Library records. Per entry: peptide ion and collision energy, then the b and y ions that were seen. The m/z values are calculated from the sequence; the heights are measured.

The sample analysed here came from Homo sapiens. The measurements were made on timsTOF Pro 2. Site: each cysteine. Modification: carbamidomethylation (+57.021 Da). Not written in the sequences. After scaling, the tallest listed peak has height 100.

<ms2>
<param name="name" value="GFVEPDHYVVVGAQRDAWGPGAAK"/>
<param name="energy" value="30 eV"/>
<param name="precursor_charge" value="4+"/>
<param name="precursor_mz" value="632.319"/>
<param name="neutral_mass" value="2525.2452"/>
<mz_values>500.283 578.797 642.826 692.360 741.894 757.399 782.347 791.428 872.960 1044.479 1047.529 1119.540 1143.547 1156.586 1284.644</mz_values>
<intensity_values>49 69 73 79 73 44 46 100 46 44 91 10 34 46 18</intensity_values>
<ann>"y6" "y11 2+" "y13 2+" "y14 2+" "y15 2+" "y8" "b7" "y16 2+" "y17 2+" "b9" "y20 2+" "b21 2+" "b10" "y11" "y13"</ann>
</ms2>

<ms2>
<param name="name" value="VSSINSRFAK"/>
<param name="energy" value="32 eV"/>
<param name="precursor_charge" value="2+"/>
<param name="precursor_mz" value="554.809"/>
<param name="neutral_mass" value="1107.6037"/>
<mz_values>521.319 608.352 722.394 744.400 835.478 922.510 962.505 1009.543</mz_values>
<intensity_values>4 18 100 41 24 26 47 20</intensity_values>
<ann>"y4" "y5" "y6" "b7" "y7" "y8" "b9" "y9"</ann>
</ms2>

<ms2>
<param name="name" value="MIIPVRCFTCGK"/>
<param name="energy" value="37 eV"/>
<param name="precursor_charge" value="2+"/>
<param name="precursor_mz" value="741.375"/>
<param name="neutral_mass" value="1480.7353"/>
<mz_values>245.132 358.216 364.165 465.213 612.281 710.438 772.312 870.469 928.413 1017.537 1027.481 1118.585 1124.534 1237.618 1278.616 1350.702</mz_values>
<intensity_values>15 100 69 87 38 26 28 6 22 34 44 52 31 30 35 42</intensity_values>
<ann>"b2" "b3" "y3" "y4" "y5" "b6" "y6" "b7" "y7" "b8" "y8" "b9" "y9" "y10" "b10" "y11"</ann>
</ms2>

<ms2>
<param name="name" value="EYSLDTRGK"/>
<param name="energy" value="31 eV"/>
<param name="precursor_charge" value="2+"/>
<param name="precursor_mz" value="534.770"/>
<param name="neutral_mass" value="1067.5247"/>
<mz_values>293.113 360.235 461.283 576.310 608.256 689.394 776.426 922.427 939.489</mz_values>
<intensity_values>27 42 31 92 21 32 100 39 28</intensity_values>
<ann>"b2" "y3" "y4" "y5" "b5" "y6" "y7" "b8" "y8"</ann>
</ms2>

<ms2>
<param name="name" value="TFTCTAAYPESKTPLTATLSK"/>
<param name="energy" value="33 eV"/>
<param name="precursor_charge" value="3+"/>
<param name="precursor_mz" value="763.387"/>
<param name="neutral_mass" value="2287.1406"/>
<mz_values>249.123 350.171 415.753 519.314 573.840 679.308 686.888 729.832 768.419 803.938 830.498 839.457 889.980 916.387 931.546 969.996 1020.520 1059.641 1372.768 1535.832</mz_values>
<intensity_values>50 11 57 48 46 40 60 100 50 34 71 73 86 66 26 45 88 30 56 31</intensity_values>
<ann>"b2" "b3" "y8 2+" "y5" "y11 2+" "b12 2+" "y13 2+" "b13 2+" "y14 2+" "y15 2+" "y8" "y16 2+" "y17 2+" "b8" "y9" "y18 2+" "y19 2+" "y10" "y13" "y14"</ann>
</ms2>

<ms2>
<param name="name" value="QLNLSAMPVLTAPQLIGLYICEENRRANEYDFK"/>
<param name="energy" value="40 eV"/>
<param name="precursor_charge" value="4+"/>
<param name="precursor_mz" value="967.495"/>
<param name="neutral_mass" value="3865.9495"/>
<mz_values>242.150 356.193 469.277 556.309 627.346 721.345 758.387 954.508 1060.497 1067.592 1089.008 1145.550 1168.639 1202.092 1239.677 1314.647 1336.729 1400.690 1457.232 1464.788</mz_values>
<intensity_values>57 71 7 51 61 22 22 60 46 99 7 51 74 84 36 45 45 100 56 13</intensity_values>
<ann>"b2" "b3" "b4" "b5" "b6" "y11 2+" "b7" "b9" "y16 2+" "b10" "y17 2+" "y18 2+" "b11" "y19 2+" "b12" "y21 2+" "b13" "y23 2+" "y24 2+" "b14"</ann>
</ms2>

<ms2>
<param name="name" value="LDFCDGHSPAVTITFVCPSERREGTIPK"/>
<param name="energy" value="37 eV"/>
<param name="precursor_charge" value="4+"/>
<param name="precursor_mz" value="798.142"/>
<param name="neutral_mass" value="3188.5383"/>
<mz_values>229.118 244.166 376.187 466.682 478.785 515.208 536.217 550.727 586.823 600.261 650.785 651.244 707.327 708.266 715.364 757.851 764.899 800.462 831.385 838.433 845.325 880.919 888.957 932.357 945.499 996.023 1045.557 1081.075 1100.447 1129.602 1199.515 1300.563</mz_values>
<intensity_values>26 64 26 36 38 53 29 61 41 72 42 50 44 51 29 9 46 16 40 36 27 45 79 19 66 100 36 33 58 30 31 26</intensity_values>
<ann>"b2" "y2" "b3" "b8 2+" "y8 2+" "b9 2+" "b4" "b10 2+" "y10 2+" "b11 2+" "b12 2+" "b5" "b13 2+" "b6" "y12 2+" "b14 2+" "y13 2+" "y7" "b15 2+" "y14 2+" "b7" "b16 2+" "y15 2+" "b8" "y16 2+" "y17 2+" "y18 2+" "y19 2+" "b10" "y20 2+" "b11" "b12"</ann>
</ms2>

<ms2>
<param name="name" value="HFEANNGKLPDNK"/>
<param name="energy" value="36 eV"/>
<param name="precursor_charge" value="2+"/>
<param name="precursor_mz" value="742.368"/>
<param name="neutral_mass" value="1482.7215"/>
<mz_values>285.135 414.177 473.235 586.320 599.257 713.300 770.322 771.436 898.417 1011.501 1070.559 1108.553 1199.601 1346.670</mz_values>
<intensity_values>42 30 97 94 9 64 81 58 44 45 100 41 39 30</intensity_values>
<ann>"b2" "b3" "y4" "y5" "b5" "b6" "b7" "y7" "b8" "b9" "y10" "b10" "y11" "y12"</ann>
</ms2>

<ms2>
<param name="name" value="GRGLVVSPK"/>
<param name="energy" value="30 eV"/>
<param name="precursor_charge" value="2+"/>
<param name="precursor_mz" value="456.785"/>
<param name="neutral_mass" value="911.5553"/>
<mz_values>244.166 271.151 331.198 384.235 430.266 483.304 529.334 582.372 642.419 669.404 699.440</mz_values>
<intensity_values>36 36 26 29 25 67 22 7 52 100 24</intensity_values>
<ann>"y2" "b3" "y3" "b4" "y4" "b5" "y5" "b6" "y6" "b7" "y7"</ann>
</ms2>

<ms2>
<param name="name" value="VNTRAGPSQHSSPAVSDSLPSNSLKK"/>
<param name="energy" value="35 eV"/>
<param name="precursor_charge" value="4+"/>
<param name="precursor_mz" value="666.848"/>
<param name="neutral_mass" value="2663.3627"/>
<mz_values>387.229 443.771 471.267 487.287 524.768 542.305 544.801 568.284 589.367 599.326 611.800 676.399 695.845 696.379 745.379 773.452 788.895 846.408 886.536 889.924 911.469 973.568 1048.528 1088.595 1222.592</mz_values>
<intensity_values>97 19 44 72 58 16 79 51 36 83 55 51 42 67 82 100 45 32 47 47 54 33 27 45 47</intensity_values>
<ann>"y7 2+" "y8 2+" "b4" "y9 2+" "b10 2+" "b5" "y10 2+" "b11 2+" "y5" "b6" "b12 2+" "y6" "b14 2+" "b7" "b15 2+" "y7" "b16 2+" "b17 2+" "y8" "b18 2+" "b9" "y9" "b10" "y10" "b12"</ann>
</ms2>

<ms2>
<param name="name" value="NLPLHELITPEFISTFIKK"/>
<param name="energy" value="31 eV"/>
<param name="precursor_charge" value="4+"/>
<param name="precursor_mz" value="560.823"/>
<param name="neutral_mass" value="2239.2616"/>
<mz_values>492.300 516.298 655.871 723.440 836.524 930.541 983.592 1031.588 1310.735</mz_values>
<intensity_values>62 100 89 67 54 100 63 23 37</intensity_values>
<ann>"y8 2+" "b9 2+" "y11 2+" "y6" "y7" "b8" "y8" "b9" "y11"</ann>
</ms2>

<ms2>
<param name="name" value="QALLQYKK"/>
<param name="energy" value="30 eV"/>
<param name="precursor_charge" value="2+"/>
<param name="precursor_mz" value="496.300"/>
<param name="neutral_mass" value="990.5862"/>
<mz_values>275.208 313.187 426.271 438.271 566.330 679.414 717.393 792.498 863.535</mz_values>
<intensity_values>31 29 17 43 100 53 25 61 31</intensity_values>
<ann>"y2" "b3" "b4" "y3" "y4" "y5" "b6" "y6" "y7"</ann>
</ms2>

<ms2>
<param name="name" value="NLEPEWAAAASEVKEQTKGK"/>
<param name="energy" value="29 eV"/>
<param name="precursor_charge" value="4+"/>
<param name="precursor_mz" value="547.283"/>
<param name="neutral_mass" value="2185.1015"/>
<mz_values>228.134 357.177 433.277 454.230 459.274 523.796 561.336 567.312 583.272 602.830 638.349 673.867 690.378 709.386 769.352 802.426 818.473 840.389 866.947 911.426 915.473 917.541 1046.584 1133.616 1204.653 1275.690</mz_values>
<intensity_values>14 26 10 9 36 10 14 100 20 54 63 50 12 80 15 25 19 17 14 39 10 21 11 22 8 7</intensity_values>
<ann>"b2" "b3" "y4" "b4" "y8 2+" "y9 2+" "y5" "y10 2+" "b5" "y11 2+" "y12 2+" "y13 2+" "y6" "y14 2+" "b6" "y15 2+" "y7" "b7" "y16 2+" "b8" "y17 2+" "y8" "y9" "y10" "y11" "y12"</ann>
</ms2>